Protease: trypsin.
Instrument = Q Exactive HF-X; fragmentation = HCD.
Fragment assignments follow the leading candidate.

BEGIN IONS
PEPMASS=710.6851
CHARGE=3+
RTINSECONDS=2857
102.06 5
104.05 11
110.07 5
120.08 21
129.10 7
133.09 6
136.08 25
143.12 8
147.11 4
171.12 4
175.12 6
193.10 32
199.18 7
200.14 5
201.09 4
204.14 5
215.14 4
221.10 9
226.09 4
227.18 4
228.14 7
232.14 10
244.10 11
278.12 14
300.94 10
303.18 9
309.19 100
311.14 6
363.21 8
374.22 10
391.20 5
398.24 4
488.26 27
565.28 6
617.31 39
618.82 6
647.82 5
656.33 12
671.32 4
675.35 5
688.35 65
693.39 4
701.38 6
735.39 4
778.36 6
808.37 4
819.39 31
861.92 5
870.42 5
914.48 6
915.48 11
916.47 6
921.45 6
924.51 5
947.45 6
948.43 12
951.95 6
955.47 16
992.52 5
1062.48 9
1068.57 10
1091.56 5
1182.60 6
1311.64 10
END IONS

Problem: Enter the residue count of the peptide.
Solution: It has 20 residues.

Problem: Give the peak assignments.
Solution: 688.35 -> y7, 617.31 -> y6, 193.10 -> a2, 819.39 -> y8, 488.26 -> y5, 136.08 -> imm. Y, 955.47 -> b9, 278.12 -> b3, 948.43 -> y9, 656.33 -> b12++, 244.10 -> int QD, 104.05 -> imm. M, 1311.64 -> b12, 374.22 -> y4, 232.14 -> y2, 1068.57 -> b10, 1062.48 -> y10, 303.18 -> y3, 221.10 -> b2, 363.21 -> a4, 143.12 -> int GI-CO, 199.18 -> int IL-CO, 228.14 -> int LN, 778.36 -> y14++, 175.12 -> y1, 1182.60 -> b11, 391.20 -> b4, 102.06 -> imm. E, 200.14 -> int LN-CO, 110.07 -> imm. H, 861.92 -> y16-NH3++, 647.82 -> b12-NH3++, 870.42 -> y16++, 171.12 -> int GI, 201.09 -> int AE, 227.18 -> int IL, 671.32 -> y7-NH3

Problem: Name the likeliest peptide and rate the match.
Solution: GYGILAHQDLNEMAENAAGR (99%)

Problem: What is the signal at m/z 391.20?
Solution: m/z 391.20 is b4: the first 4 residues (GYGI), charge 1+.

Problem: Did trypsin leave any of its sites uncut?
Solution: Zero missed sites.

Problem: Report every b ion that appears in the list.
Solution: b2, b3, b4, b9, b10, b11 and b12.

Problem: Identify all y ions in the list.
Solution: y1, y2, y3, y4, y5, y6, y7, y8, y9, y10, y14 and y16.